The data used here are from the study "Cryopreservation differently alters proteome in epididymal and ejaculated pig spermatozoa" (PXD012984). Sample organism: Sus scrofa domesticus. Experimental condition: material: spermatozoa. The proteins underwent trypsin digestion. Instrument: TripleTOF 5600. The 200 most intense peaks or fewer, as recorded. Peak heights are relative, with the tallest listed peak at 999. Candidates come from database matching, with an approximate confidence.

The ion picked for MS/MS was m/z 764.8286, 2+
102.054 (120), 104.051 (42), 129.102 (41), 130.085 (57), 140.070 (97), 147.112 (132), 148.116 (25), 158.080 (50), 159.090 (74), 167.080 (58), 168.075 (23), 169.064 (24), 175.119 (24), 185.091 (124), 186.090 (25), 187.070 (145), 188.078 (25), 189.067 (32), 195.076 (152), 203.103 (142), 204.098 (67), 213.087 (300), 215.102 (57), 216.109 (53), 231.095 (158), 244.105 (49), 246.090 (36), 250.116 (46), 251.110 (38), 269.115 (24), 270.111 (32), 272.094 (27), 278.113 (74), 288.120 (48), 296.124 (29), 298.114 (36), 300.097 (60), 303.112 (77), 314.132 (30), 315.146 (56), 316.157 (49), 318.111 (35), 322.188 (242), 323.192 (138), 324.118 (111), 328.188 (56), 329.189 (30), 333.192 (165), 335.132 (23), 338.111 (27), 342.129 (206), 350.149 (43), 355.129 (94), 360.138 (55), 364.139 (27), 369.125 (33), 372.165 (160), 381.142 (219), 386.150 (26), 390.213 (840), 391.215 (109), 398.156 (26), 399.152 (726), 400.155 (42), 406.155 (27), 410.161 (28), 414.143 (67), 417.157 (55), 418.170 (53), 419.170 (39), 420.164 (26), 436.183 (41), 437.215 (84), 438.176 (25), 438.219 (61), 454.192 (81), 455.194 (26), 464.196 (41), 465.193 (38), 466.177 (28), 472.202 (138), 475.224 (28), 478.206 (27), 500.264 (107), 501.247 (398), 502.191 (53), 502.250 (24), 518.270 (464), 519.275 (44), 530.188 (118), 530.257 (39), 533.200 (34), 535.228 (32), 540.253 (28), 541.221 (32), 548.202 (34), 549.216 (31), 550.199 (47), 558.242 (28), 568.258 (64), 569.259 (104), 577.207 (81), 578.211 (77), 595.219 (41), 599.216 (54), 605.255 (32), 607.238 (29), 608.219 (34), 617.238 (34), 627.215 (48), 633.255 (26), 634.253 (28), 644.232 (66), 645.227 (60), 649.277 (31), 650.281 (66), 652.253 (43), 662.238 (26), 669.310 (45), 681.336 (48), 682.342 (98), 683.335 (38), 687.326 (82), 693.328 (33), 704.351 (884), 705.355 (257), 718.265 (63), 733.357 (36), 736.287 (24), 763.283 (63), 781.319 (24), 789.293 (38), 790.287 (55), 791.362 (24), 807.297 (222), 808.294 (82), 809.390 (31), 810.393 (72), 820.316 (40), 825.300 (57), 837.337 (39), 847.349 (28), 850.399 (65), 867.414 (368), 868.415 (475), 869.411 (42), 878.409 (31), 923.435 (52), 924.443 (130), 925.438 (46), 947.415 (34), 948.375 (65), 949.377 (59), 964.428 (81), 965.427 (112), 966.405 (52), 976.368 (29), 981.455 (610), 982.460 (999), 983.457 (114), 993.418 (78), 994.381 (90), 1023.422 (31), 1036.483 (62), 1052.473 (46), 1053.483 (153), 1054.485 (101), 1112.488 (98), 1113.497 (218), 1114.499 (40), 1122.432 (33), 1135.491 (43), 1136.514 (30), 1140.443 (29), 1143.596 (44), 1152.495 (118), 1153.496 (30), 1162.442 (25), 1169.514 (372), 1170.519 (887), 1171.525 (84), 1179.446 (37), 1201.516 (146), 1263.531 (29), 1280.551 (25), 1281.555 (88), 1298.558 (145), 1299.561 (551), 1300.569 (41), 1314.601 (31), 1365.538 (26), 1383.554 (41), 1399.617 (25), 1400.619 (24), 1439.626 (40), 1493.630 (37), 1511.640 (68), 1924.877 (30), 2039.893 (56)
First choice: ETEGMNYWQGWK 0.99
Formula: C69H93N17O21S
Monoisotopic mass: 1527.6453 Da
Precursor mass error: -1.7 ppm
Assignments:
102.054 a1+
104.051 M immonium
129.102 y1-H2O+
130.085 y1-NH3+
147.112 y1+
148.116 y1+ isotope
159.090 W immonium
187.070 int. EG
189.067 int. GM
203.103 a2+
213.087 b2-H2O+
231.095 b2+
244.105 int. GW
246.090 int. MN
250.116 int. NY-CO
278.113 int. NY
288.120 int. TEG
303.112 int. GMN
315.146 int. WQ
318.111 int. EGM
333.192 y2+
342.129 b3-H2O+
350.149 int. YW
360.138 b3+
372.165 int. WQG
390.213 y3+
391.215 y3+ isotope
399.152 b4-H2O+
400.155 b4-H2O+ isotope
417.157 b4+
466.177 int. GMNY
478.206 int. YWQ
500.264 y4-H2O+
501.247 y4-NH3+
502.250 y4-NH3+ isotope
518.270 y4+
519.275 y4+ isotope
530.188 b5-H2O+
535.228 int. YWQG
548.202 b5+
558.242 int. WQGW
644.232 b6-H2O+
645.227 b6-NH3+
662.238 b6+
687.326 y5-NH3+
704.351 y5+
705.355 y5+ isotope
807.297 b7-H2O+
808.294 b7-H2O+ isotope
825.300 b7+
850.399 y6-NH3+
867.414 y6+
964.428 y7-NH3+
981.455 y7+
1112.488 y8+
1122.432 b9-NH3+
1152.495 y9-NH3+
1153.496 y9-NH3+ isotope
1169.514 y9+
1179.446 b10-NH3+
1280.551 y10-H2O+
1298.558 y10+
1365.538 b11-NH3+
1399.617 y11+
1400.619 y11+ isotope